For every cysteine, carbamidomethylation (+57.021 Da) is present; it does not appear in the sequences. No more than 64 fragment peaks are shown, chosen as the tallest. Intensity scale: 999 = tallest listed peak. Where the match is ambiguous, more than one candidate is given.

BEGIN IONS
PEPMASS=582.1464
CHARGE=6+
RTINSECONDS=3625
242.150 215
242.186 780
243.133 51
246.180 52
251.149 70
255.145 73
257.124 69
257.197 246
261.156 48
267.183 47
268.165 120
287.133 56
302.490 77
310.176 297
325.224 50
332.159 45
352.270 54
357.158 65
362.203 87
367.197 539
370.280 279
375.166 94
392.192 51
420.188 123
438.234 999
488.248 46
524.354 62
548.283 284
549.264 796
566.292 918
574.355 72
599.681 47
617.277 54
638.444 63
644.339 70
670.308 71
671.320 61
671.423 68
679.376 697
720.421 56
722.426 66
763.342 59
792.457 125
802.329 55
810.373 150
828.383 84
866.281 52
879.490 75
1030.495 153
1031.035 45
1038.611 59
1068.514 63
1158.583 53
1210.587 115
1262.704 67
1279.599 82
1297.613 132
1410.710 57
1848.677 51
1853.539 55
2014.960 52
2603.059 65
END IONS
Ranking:
#1 LKKPVAFSDYIHPVCLPDRETAASLLQAGYK (0.90)
Modifications: only the fixed ones; Calculated monoisotopic mass: 3486.8333 Da; Mass error: +0.4 ppm; Share of listed intensity explained: 68%; Protein: Prothrombin (F2, P00734); Protein positions: 468-498; Neutral mass: 3486.835 Da; Order not shown by the fragments: L1-K2, P4-I11, H12-A23, Y30-K31
Fragment matches: 438.234 = y4, 566.292 = y5, 549.264 = y5-NH3, 242.186 = b2, 679.376 = y6, 367.197 = y3, 310.176 = y2, 370.280 = b3, 257.197 = int(KK), 242.150 = int(LQ), 792.457 = y7, 420.188 = int(QAGY), 268.165 = int(PVA), 879.490 = y8, 251.149 = int(IH), 257.124 = int(QAG), 1262.704 = b11, 357.158 = int(PVC), 352.270 = b3-H2O, 325.224 = int(KPV)

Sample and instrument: Taxon: Homo sapiens. Conditions of this sample: material: Achilles tendon biopsy; clinical group: acute Achilles tendon rupture; method: C18 nanoLC, Q Exactive HF, data-dependent HCD. The protein sample was treated with trypsin for digestion. For these spectra the fragmentation method was HCD.